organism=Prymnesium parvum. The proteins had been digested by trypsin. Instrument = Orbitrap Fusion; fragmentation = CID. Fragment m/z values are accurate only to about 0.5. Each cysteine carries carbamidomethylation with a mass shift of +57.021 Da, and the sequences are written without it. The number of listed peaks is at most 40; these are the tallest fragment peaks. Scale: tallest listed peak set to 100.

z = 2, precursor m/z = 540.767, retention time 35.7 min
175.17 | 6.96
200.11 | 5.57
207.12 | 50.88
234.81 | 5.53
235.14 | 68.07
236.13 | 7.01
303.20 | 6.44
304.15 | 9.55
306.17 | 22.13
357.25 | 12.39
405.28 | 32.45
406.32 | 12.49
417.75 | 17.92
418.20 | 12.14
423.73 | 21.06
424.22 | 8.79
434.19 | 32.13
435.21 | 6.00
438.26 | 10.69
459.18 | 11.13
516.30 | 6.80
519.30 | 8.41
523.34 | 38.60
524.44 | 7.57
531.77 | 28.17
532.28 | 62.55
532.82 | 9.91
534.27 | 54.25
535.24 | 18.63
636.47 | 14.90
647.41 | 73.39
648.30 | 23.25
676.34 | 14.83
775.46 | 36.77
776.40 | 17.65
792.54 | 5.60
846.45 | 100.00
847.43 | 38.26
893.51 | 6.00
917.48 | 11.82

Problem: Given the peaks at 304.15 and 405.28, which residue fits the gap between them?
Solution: Taking the difference yields 101.13, in agreement with threonine (T), residue mass 101.05.

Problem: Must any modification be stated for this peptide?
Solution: None to report.

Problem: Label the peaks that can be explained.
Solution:
- y1, 175.17
- y2, 304.15
- y3, 405.28
- y4, 534.27
- y5, 647.41
- y6, 775.46
- y7, 846.45
- y7^2, 423.73
- y8, 917.48
- y8^2, 459.18
- b2, 235.14
- b3, 306.17
- b4, 434.19
- b6, 676.34
- y4-18, 516.30
- a2, 207.12
- a5, 519.30
- p-18^2, 531.77
- y3 13C, 406.32
- b4 13C, 435.21
- y4 13C, 535.24
- y5 13C, 648.30
- y6 13C, 776.40
- y7 13C, 847.43

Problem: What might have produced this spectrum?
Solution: YAAQLETER
Confidence: secure, 99%